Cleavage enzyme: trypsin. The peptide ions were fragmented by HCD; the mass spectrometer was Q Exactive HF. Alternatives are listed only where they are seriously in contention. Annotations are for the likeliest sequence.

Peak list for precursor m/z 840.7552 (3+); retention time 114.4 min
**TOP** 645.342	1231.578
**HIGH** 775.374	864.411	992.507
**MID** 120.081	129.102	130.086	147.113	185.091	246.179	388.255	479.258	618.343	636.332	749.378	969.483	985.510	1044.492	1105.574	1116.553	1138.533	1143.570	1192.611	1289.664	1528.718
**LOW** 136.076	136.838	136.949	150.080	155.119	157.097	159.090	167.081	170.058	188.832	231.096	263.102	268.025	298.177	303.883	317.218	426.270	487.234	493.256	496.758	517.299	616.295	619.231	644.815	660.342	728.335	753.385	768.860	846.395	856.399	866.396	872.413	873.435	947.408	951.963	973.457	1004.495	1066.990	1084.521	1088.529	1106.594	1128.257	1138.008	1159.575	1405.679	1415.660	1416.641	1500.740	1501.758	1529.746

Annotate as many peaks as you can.
immonium F: 120.081
y1-H2O: 129.102
y1-NH3: 130.086
y1: 147.113
int PS-CO: 157.097
int PS-H2O: 167.081
int PS: 185.091
int TE: 231.096
y2: 246.179
b2: 263.102
int PSL: 298.177
y3: 317.218
y4: 388.255
int PSLK: 426.270
b8^2: 493.256
y9^2: 496.758
y5: 517.299
b10^2: 616.295
y6: 618.343
y12-H2O^2: 636.332
y12^2: 645.342
b5: 660.342
y7: 749.378
y20^3: 753.385
b6: 775.374
y8-H2O: 846.395
y8: 864.411
b7: 872.413
y16^2: 873.435
b16^2: 951.963
b8: 985.510
y9: 992.507
b18^2: 1066.990
y10: 1105.574
b9: 1116.553
y11: 1192.611
b10: 1231.578
y12: 1289.664
b12: 1415.660
a13: 1500.740
b13: 1528.718

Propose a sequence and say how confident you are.
FDIQRDPLMDPSLKDMTEAAVK
Confidence: very strong
Other possibilities: nothing close